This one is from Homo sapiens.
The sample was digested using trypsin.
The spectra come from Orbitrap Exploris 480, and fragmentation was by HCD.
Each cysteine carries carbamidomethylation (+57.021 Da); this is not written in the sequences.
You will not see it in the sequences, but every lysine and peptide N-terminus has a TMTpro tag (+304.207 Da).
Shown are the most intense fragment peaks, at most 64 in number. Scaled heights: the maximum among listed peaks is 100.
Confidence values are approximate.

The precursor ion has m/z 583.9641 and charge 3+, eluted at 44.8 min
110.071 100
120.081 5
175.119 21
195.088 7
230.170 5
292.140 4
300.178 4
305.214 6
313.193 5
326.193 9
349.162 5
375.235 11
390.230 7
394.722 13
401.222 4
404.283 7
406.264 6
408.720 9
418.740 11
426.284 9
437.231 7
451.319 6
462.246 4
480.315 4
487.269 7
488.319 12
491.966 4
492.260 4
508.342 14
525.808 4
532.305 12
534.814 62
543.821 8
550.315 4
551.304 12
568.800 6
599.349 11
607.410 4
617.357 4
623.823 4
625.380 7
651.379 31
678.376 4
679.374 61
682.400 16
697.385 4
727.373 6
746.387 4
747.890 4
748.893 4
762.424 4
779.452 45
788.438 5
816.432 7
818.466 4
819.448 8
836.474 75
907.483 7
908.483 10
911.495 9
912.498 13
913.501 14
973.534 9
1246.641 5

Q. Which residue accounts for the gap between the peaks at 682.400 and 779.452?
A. The distance between the peaks is 97.052, which fits the residue mass of proline (P), 97.053.

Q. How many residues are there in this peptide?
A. Length: 13 residues.

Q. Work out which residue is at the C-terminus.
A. Arginine, i.e. R.

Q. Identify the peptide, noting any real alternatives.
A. TGS[+79.9663]FHGPGHISLR (0.98)

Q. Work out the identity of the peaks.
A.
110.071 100 H immonium
120.081 5 F immonium
175.119 21 y1
195.088 7 int. HG
230.170 5 none
292.140 4 int. HGP
300.178 4 none
305.214 6 intact tag
313.193 5 y5(2+)
326.193 9 none
349.162 5 int. HGPG
375.235 11 y3
390.230 7 y7(2+)
394.722 13 none
401.222 4 none
404.283 7 none
406.264 6 b1
408.720 9 b5-H3PO4(2+)
418.740 11 y8(2+)
426.284 9 none
437.231 7 b6-H3PO4(2+)
451.319 6 none
462.246 4 none
480.315 4 none
487.269 7 y9(2+)
488.319 12 y4
491.966 4 none
492.260 4 int. PGHIS
508.342 14 none
525.808 4 none
532.305 12 b3-H3PO4
534.814 62 none
543.821 8 none
550.315 4 none
551.304 12 precursor-H3PO4(3+)
568.800 6 none
599.349 11 none
607.410 4 none
617.357 4 none
623.823 4 y12-H3PO4(2+)
625.380 7 y5
651.379 31 none
678.376 4 none
679.374 61 b4-H3PO4
682.400 16 y6
697.385 4 none
727.373 6 none
746.387 4 none
747.890 4 none
748.893 4 none
762.424 4 y7-NH3
779.452 45 y7
788.438 5 none
816.432 7 b5-H3PO4
818.466 4 y8-H2O
819.448 8 y8-NH3
836.474 75 y8
907.483 7 none
908.483 10 none
911.495 9 none
912.498 13 none
913.501 14 none
973.534 9 y9
1246.641 5 y12-H3PO4

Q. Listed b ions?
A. b1.

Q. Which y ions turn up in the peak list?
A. y1, y3, y4, y5, y6, y7, y8 and y9.

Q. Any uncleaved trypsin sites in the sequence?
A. No site was missed.

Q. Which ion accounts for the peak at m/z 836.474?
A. The peak at m/z 836.474 is assigned to y8, which represents the last 8 residues (GPGHISLR), charge 1+.